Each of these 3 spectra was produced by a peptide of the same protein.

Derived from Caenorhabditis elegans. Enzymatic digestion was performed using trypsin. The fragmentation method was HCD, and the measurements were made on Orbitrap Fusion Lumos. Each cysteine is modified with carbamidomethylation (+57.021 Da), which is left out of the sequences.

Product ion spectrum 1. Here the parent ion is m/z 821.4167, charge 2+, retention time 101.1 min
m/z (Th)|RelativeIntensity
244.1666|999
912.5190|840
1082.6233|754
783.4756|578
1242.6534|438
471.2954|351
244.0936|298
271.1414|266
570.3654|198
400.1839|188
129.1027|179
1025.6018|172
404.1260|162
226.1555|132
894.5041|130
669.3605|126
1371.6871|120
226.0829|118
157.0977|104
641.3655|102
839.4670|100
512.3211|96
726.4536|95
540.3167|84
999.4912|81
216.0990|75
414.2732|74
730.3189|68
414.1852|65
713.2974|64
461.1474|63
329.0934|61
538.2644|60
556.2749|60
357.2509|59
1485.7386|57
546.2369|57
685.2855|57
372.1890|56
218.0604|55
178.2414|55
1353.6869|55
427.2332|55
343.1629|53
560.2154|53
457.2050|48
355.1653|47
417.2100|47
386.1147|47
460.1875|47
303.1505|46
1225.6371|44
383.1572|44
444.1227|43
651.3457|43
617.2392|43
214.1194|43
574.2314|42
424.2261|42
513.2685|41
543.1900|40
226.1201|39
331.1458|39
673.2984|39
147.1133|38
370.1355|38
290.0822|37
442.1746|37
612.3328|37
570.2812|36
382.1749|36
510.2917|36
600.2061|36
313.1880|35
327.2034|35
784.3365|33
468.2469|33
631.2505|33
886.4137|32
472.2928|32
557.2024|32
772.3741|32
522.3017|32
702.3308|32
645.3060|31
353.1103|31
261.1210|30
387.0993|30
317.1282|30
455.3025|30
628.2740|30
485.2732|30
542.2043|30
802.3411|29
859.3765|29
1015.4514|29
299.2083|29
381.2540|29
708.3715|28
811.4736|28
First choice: GVNECGIEGGVVGGIPK
P(correct): 99%
Also possible: none
Peak assignments:
129.1027: a2
147.1133: y1
157.0977: b2
214.1194: internal VN
216.0990: internal NE-28
218.0604: internal CG
226.0829: internal NE-18
226.1555: y2-18
244.0936: internal NE
244.1666: y2
271.1414: b3
290.0822: internal EC
313.1880: internal GGVV
327.2034: internal VGGI
331.1458: internal CGI
343.1629: internal VNE
357.2509: y3
372.1890: a4
382.1749: b4-18
383.1572: b4-17
386.1147: internal NEC-18
400.1839: b4
404.1260: internal NEC
414.2732: y4
460.1875: internal ECGI
461.1474: internal NECG
471.2954: y5
542.2043: b5-18
543.1900: b5-17
560.2154: b5
570.3654: y6
600.2061: b6-17
617.2392: b6
702.3308: a7
713.2974: b7-17
726.4536: y8
730.3189: b7
783.4756: y9
894.5041: y10-18
912.5190: y10
1025.6018: y11
1082.6233: y12
1225.6371: y13-17
1242.6534: y13
1353.6869: y14-18
1371.6871: y14
1485.7386: y15

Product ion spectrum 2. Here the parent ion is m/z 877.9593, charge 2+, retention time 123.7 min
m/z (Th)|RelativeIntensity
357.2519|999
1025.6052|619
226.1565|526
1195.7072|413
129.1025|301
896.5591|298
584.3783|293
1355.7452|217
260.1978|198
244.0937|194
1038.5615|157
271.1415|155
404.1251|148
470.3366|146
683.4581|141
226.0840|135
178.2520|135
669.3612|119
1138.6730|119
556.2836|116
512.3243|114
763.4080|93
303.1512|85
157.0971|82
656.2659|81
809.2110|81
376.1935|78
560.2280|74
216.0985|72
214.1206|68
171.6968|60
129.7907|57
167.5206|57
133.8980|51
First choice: GVNECGIEGGVVGGIPKL
P(correct): 99%
Also possible: none
Peak assignments:
129.1025: a2
157.0971: b2
214.1206: internal VN
216.0985: internal NE-28
226.0840: internal NE-18
226.1565: internal PK
244.0937: internal NE
260.1978: y2
271.1415: b3
357.2519: y3
404.1251: internal NEC
470.3366: y4
584.3783: y6
669.3612: y14-18^2
896.5591: y10
1025.6052: y11
1195.7072: y13
1355.7452: y14

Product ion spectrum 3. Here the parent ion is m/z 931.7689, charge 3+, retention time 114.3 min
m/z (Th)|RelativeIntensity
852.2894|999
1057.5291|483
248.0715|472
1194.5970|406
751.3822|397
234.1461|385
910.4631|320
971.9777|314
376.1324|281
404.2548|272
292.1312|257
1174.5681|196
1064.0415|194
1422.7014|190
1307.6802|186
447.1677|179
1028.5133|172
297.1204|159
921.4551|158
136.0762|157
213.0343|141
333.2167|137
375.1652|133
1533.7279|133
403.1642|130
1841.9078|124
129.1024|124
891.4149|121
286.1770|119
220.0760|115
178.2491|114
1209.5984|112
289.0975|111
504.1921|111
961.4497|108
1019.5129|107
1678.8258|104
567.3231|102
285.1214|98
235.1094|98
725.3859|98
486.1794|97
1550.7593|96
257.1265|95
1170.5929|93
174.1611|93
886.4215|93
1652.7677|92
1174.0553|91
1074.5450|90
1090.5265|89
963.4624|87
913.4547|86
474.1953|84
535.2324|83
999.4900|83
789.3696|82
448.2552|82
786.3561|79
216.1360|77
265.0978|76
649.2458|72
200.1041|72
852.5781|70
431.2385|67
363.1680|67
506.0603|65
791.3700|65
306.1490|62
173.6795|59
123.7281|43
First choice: SCQAGYALTYQQDLHFGQSAYAVSK
P(correct): 99%
Also possible: none
Peak assignments:
129.1024: y1-18
136.0762: immonium Y
200.1041: internal QA
216.1360: y2-18
220.0760: a2
234.1461: y2
235.1094: internal YA
248.0715: b2
257.1265: internal QQ
286.1770: internal ALT
289.0975: internal CQ
292.1312: internal YQ
306.1490: internal AYA
333.2167: y3
363.1680: internal AGYA
376.1324: b3
404.2548: y4
447.1677: b4
486.1794: b5-18
504.1921: b5
567.3231: y5
649.2458: b6-18
725.3859: y7
910.4631: y9
921.4551: y16^2
963.4624: y17-17^2
971.9777: y17^2
1019.5129: y18-18^2
1028.5133: y18^2
1057.5291: y10
1064.0415: y19^2
1174.0553: y21^2
1194.5970: y11
1209.5984: y22^2
1307.6802: y12
1422.7014: y13
1533.7279: y14-17
1550.7593: y14
1678.8258: y15
1841.9078: y16

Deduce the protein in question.
Peptidase C1A papain C-terminal domain-containing protein (cpr-9, Q20950).

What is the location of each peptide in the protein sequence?
SCQAGYALTYQQDLHFGQSAYAVSK (229-253), GVNECGIEGGVVGGIPK (334-350), GVNECGIEGGVVGGIPKL (334-351).

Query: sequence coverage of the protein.
That is 43 of 351 residues, so 12%.